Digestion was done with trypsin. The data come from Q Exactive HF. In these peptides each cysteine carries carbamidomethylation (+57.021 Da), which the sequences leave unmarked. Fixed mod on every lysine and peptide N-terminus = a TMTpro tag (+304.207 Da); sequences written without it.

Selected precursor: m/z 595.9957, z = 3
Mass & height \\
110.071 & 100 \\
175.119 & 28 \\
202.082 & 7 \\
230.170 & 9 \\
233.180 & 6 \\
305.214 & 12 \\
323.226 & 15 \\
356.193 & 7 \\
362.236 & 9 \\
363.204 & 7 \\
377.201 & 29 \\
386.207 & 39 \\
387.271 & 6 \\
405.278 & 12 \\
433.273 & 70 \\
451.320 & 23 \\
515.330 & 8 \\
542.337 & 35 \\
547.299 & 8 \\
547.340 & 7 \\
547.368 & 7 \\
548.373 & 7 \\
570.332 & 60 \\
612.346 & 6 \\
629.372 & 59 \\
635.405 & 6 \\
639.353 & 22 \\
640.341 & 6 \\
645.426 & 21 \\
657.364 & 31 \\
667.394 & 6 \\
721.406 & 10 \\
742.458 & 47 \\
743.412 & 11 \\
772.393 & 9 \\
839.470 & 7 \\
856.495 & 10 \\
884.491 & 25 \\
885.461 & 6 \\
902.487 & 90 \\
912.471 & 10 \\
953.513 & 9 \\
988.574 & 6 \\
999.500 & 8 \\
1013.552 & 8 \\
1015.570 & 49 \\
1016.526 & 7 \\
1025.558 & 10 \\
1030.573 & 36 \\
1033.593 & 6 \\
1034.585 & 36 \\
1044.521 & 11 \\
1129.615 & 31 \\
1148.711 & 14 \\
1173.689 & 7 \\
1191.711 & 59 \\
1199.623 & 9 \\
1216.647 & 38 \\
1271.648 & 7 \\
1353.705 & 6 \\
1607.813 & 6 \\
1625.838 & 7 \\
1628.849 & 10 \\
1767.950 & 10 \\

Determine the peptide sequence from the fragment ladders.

The neutral mass is 1784.965 Da for the 3+ precursor at m/z 595.9957.

y ions, from the C-terminus, starting at water plus a proton (19.018):
y1 175.119: +156.101 = R
y3 387.271: +212.152 = a gap that fits L/I + V (order open)
y4 515.330: +128.059 = Q
y5 629.372: +114.042 = N
y6 742.458: +113.086 = L/I
y7 902.487: +160.029 = C(+57.02)
y8 1015.570: +113.083 = L/I
y9 1129.615: +114.045 = N
y10 1216.647: +87.032 = S
y11 1353.705: +137.058 = H
Delta mass, final y ion to intact peptide (MH+): 432.27 = a gap that fits Q, or A + G, after taking off the terminal +304.21 (order open)

b series, reading in from the N-terminus, initial value a proton (1.007):
b1 362.236: +361.229 = G with the terminal +304.21
b2 433.273: +71.037 = A
b3 570.332: +137.059 = H
b4 657.364: +87.032 = S
b6 884.491: +227.127 = a gap that fits A + R, or L/I + N, or Q + V (order open)
b7 1044.521: +160.030 = C(+57.02)
b9 1271.648: +227.127 = a gap that fits A + R, or L/I + N, or Q + V (order open)

Together the steps give GAHSNLCLNQ<gap 212.152>R, with each open stretch written as its mass. I and L are not distinguished.

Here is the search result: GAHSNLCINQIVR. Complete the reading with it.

IV weighs 212.152, for the gap of 212.152.
Calculated mass 1784.964 Da; observed 1784.965 Da.

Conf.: 0.99
Interpreted peaks:
110.071,imm. H
175.119,y1
202.082,int(SN)
305.214,whole tag
356.193,int(INQ)
362.236,b1
377.201,b5-H2O++
386.207,b5++
387.271,y3
405.278,a2
433.273,b2
515.330,y4
542.337,a3
570.332,b3
612.346,y5-NH3
629.372,y5
639.353,b4-H2O
657.364,b4
742.458,y6
856.495,a6
884.491,b6
885.461,y7-NH3
902.487,y7
1015.570,y8
1016.526,a7
1044.521,b7
1129.615,y9
1199.623,y10-NH3
1216.647,y10
1271.648,b9
1353.705,y11